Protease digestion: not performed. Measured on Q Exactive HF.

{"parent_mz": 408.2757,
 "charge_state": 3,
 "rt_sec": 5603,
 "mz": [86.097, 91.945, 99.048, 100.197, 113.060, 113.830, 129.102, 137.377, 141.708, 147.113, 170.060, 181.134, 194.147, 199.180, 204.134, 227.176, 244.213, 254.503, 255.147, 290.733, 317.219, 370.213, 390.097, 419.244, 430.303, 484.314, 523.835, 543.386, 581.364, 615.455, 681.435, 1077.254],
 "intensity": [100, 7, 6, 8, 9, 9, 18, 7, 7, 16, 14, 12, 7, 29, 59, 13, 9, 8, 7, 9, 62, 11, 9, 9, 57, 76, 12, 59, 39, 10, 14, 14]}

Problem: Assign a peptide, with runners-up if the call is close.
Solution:
#1 KLLEPVLLLGK, probability 99%

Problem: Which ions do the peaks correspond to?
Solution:
86.097 L/I immonium
129.102 y1-H2O
147.113 y1
199.180 int. LL-CO
204.134 y2
227.176 int. LL
317.219 y3
430.303 y4
484.314 b4
543.386 y5
581.364 b5

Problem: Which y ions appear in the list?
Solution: y1, y2, y3, y4 and y5.